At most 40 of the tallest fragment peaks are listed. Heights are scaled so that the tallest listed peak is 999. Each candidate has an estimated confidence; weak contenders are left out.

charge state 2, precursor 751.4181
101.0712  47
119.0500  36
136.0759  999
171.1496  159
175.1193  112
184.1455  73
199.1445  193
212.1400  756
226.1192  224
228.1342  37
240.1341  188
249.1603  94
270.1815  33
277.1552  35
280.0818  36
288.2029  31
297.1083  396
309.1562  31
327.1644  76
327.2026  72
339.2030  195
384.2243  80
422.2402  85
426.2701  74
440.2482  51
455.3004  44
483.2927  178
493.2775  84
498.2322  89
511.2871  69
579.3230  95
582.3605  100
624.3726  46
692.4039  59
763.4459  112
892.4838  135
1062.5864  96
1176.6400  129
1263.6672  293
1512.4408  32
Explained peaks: 101.0712 [immonium Q]; 136.0759 [immonium Y]; 171.1496 [a2]; 199.1445 [b2]; 228.1342 [int. VAG]; 270.1815 [b3]; 297.1083 [y2]; 327.2026 [b4]; 339.2030 [int. PQI]; 426.2701 [b5]; 440.2482 [int. PQIT]; 455.3004 [a6]; 483.2927 [b6]; 511.2871 [int. PQITA]; 582.3605 [b7]; 624.3726 [int. PQITAI]
Candidate: VVAGVGVPQITAIYD
Match probability: 0.99
Modifications: none | Formula: C69H112N16O21 | Calculated monoisotopic mass: 1500.8188 Da | Backbone bonds with an ion: 7 of 14 | Protein match: Inosine-5'-monophosphate dehydrogenase (guaB, P21879) | Residues: 312-326 | Species: Bacillus subtilis | Peptide ends: one end was not made by the enzyme | Order not fixed by the main ion series: P8-I13, Y14-D15

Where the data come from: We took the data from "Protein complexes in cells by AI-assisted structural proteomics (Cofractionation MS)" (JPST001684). The biological material was derived from Bacillus subtilis subsp. subtilis str. 168. Sample conditions: strain: 168. Cleaved with trypsin. MS used: Q Exactive.